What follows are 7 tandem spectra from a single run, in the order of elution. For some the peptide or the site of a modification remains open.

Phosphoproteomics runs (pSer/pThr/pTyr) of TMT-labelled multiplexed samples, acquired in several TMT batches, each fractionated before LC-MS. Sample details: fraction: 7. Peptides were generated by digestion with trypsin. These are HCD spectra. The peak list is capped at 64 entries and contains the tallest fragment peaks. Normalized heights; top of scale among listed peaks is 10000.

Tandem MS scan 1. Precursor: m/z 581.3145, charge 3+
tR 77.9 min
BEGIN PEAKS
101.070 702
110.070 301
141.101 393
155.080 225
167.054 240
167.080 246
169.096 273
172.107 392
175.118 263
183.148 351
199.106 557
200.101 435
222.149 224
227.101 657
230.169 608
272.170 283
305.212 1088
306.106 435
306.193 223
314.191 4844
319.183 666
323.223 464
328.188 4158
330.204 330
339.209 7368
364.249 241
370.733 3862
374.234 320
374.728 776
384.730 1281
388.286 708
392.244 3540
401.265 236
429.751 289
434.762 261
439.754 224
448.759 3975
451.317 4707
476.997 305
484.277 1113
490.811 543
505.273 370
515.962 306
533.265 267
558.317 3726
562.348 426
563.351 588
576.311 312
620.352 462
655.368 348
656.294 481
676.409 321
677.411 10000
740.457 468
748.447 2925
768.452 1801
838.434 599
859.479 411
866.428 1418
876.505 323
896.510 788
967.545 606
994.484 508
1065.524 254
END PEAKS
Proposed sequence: (tmtpro)-SPS(ph)PLQAPEK(tmtpro), confident
Precursor error: -5.3 ppm
Peak labels: 101.07 immonium Q; 141.10 internal-AP-CO; 169.10 internal-AP; 172.11 internal-QA-CO; 199.11 internal-PE-CO; 200.10 internal-QA; 227.10 internal-PE; 305.21 cleaved tag; 330.20 y3-H2O²⁺; 339.21 y3²⁺; 364.25 a1; 374.73 y4²⁺; 392.24 b1; 429.75 y5-H2O²⁺; 451.32 y1; 558.32 b3-H3PO4; 562.35 y2-H2O; 655.37 b4-H3PO4; 656.29 b3; 677.41 y3; 748.45 y4; 768.45 b5-H3PO4; 838.43 a5; 859.48 y5-NH3; 866.43 b5; 876.51 y5; 896.51 b6-H3PO4; 967.55 b7-H3PO4; 994.48 b6; 1065.52 b7

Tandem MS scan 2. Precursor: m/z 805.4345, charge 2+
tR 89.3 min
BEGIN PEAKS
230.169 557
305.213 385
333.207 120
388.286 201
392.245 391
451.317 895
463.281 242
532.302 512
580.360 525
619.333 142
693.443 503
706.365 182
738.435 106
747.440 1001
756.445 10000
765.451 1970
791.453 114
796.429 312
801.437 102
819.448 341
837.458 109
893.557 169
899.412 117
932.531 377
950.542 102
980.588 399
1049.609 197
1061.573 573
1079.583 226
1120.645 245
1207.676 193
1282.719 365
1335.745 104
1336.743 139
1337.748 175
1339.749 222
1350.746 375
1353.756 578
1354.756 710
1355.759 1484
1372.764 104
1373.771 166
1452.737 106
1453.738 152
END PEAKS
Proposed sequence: no peptide assigned

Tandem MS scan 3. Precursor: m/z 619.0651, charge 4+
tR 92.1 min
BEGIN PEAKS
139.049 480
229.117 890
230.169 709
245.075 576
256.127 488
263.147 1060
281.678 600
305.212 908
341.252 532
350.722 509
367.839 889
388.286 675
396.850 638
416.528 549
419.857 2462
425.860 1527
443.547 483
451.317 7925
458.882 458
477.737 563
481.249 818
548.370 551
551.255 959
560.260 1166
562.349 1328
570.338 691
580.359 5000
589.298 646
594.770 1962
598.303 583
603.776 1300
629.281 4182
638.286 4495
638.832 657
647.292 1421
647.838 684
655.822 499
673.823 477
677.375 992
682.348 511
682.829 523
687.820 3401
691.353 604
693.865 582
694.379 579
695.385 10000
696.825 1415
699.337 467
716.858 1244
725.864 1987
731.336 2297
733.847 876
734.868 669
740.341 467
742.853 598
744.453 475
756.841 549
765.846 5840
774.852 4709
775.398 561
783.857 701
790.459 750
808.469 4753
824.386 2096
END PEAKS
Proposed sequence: (tmtpro)-RGS(ph)ISSM(ox)SSVSSVLDEK(tmtpro), tentative; alternatively (tmtpro)-RGSIS(ph)SM(ox)SSVSSVLDEK(tmtpro), doubtful; alternatively (tmtpro)-RGSISS(ph)M(ox)SSVSSVLDEK(tmtpro), doubtful
Peak labels (top candidate): 229.12 internal-LD; 245.08 internal-DE; 281.68 y2-H2O²⁺; 305.21 cleaved tag; 350.72 b4-H3PO4²⁺; 451.32 y1; 477.74 b6-H2O²⁺; 551.26 b7-H2O²⁺; 560.26 b7²⁺; 562.35 y2-H2O; 580.36 y2; 594.77 b8-H2O²⁺; 598.30 b9-H3PO4²⁺; 603.78 b8²⁺; 638.29 b9-H2O²⁺; 647.29 b9²⁺; 647.84 b10-H3PO4²⁺; 677.38 y3-H2O; 687.82 b10-H2O²⁺; 691.35 b11-H3PO4²⁺; 695.39 y3; 696.83 b10²⁺; 731.34 b11-H2O²⁺; 734.87 b12-H3PO4²⁺; 740.34 b11²⁺; 774.85 b12-H2O²⁺; 783.86 b12²⁺; 790.46 y4-H2O; 808.47 y4; 824.39 b13-H2O²⁺

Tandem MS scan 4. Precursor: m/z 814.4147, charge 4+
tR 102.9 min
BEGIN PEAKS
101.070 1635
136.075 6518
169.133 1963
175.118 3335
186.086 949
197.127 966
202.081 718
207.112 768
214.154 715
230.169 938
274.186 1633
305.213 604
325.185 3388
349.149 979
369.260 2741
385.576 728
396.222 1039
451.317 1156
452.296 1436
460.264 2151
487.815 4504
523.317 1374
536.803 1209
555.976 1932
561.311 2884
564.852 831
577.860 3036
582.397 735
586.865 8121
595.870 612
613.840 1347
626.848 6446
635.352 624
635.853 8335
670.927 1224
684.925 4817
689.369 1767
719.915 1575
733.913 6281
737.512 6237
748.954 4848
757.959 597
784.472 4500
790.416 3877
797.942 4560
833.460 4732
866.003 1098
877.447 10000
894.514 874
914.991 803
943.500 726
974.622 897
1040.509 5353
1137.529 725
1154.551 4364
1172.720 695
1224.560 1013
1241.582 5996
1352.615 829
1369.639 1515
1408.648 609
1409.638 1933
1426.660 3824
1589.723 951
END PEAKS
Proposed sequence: (tmtpro)-K(tmtpro)PS(ph)APTPVQAYGQSNYSTQTWVR, confident
Precursor error: -3.7 ppm
Peak labels: 101.07 immonium Q; 136.08 immonium Y; 169.13 internal-PV-CO; 175.12 y1; 186.09 internal-GQ; 197.13 internal-PV; 202.08 internal-SN; 274.19 y2; 305.21 cleaved tag; 325.19 internal-PVQ; 349.15 internal-YGQ; 369.26 b1²⁺; 396.22 internal-PVQA; 452.30 b3-H3PO4²⁺; 460.26 y3; 487.82 b4-H3PO4²⁺; 536.80 b4²⁺; 561.31 y4; 586.87 b6-H3PO4²⁺; 626.85 b6-H2O²⁺; 635.85 b6²⁺; 684.93 b8-H3PO4²⁺; 689.37 y5; 733.91 b8²⁺; 737.51 b1; 748.95 b9-H3PO4²⁺; 784.47 b10-H3PO4²⁺; 790.42 y6; 797.94 b9²⁺; 833.46 b10²⁺; 866.00 b11-H3PO4²⁺; 877.45 y7; 894.51 b12-H3PO4²⁺; 914.99 b11²⁺; 943.50 b12²⁺; 974.62 b4-H3PO4; 1040.51 y8; 1137.53 y9-NH3; 1154.55 y9; 1172.72 b6-H3PO4; 1224.56 y10-NH3; 1241.58 y10; 1352.62 y11-NH3; 1369.64 y11; 1408.65 y12-H2O; 1409.64 y12-NH3; 1426.66 y12; 1589.72 y13

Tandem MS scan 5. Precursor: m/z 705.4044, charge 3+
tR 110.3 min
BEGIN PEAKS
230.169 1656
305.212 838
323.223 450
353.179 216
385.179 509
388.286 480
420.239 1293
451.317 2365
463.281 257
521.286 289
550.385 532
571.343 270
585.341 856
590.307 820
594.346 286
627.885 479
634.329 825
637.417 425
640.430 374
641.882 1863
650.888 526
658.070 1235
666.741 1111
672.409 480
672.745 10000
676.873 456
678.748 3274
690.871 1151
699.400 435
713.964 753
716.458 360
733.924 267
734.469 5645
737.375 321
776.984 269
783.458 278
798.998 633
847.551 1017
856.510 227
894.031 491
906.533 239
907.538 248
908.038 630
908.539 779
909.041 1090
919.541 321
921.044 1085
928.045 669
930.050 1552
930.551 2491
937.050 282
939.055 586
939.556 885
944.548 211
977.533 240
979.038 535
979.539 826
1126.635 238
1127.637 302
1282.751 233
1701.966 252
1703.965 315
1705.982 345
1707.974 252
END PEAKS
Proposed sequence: (tmtpro)-DTS(ph)FK(tmtpro)LPSVK(tmtpro), confident
Precursor error: -4.4 ppm
Peak labels: 305.21 cleaved tag; 420.24 b1; 451.32 y1; 521.29 b2; 550.39 y2; 585.34 b5-H3PO4²⁺; 590.31 b3-H3PO4; 634.33 b5²⁺; 637.42 y3; 640.43 y6²⁺; 641.88 b6-H3PO4²⁺; 672.75 p-H3PO4³⁺; 690.87 b6²⁺; 699.40 p-H2O³⁺; 713.96 y7²⁺; 716.46 y4-H2O; 733.92 b8-H3PO4²⁺; 734.47 y4; 737.38 b4-H3PO4; 783.46 b9-H3PO4²⁺; 799.00 y9-H3PO4²⁺; 847.55 y5; 1282.75 b6-H3PO4

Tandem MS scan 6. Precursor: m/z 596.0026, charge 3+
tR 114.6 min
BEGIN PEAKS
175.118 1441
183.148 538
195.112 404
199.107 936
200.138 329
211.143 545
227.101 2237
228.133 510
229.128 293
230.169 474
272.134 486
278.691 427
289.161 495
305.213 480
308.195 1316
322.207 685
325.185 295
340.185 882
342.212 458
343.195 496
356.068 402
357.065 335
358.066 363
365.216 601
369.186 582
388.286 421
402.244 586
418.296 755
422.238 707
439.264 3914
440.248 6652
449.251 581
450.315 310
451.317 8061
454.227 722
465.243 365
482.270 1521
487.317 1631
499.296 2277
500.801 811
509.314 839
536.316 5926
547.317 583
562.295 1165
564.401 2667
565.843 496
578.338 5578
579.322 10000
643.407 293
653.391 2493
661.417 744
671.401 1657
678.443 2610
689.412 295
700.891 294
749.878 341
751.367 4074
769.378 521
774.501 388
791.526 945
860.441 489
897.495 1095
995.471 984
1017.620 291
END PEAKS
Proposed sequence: (tmtpro)-IS(ph)PSPELNLK(tmtpro), confident
Precursor error: -4.2 ppm
Peak labels: 305.21 cleaved tag; 340.19 internal-PEL; 418.30 b1; 451.32 y1; 454.23 internal-PELN; 487.32 b2-H3PO4; 500.80 y6-NH3²⁺; 509.31 y6²⁺; 564.40 y2; 661.42 y3-NH3; 671.40 b4-H3PO4; 678.44 y3; 751.37 b4-H2O; 769.38 b4; 774.50 y4-NH3; 791.53 y4; 897.50 b6-H3PO4; 995.47 b6; 1017.62 y6

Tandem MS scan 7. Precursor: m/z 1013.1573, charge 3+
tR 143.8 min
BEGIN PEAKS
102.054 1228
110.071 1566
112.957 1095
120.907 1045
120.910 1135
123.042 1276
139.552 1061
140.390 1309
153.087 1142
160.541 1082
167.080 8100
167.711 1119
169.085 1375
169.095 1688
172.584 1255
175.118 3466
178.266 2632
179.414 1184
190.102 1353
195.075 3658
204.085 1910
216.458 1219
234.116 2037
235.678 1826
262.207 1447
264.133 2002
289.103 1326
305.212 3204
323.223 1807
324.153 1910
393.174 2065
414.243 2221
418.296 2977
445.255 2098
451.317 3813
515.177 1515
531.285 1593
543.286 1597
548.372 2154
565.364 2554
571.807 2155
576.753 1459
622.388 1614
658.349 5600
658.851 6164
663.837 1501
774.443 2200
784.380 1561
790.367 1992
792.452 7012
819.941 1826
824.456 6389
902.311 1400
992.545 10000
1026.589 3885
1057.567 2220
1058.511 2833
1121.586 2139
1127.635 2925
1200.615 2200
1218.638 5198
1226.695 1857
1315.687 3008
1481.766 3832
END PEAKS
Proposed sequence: (tmtpro)-LFGTS(ph)PAAEVTPS(ph)PPEPAPALEAPAR, leaning; alternatively (tmtpro)-LFGT(ph)SPAAEVTPS(ph)PPEPAPALEAPAR, doubtful
Peak labels (top candidate): 102.05 immonium E; 169.10 internal-PA; 175.12 y1; 305.21 cleaved tag; 324.15 internal-PPE; 414.24 y4; 418.30 b1; 543.29 y5; 565.36 b2; 622.39 b3; 658.35 y13²⁺; 658.85 y13²⁺ 13C; 790.37 y15²⁺; 792.45 b5-H3PO4; 824.46 y8; 992.55 y10; 1058.51 b7; 1121.59 y11; 1218.64 y12; 1315.69 y13; 1481.77 y15-H3PO4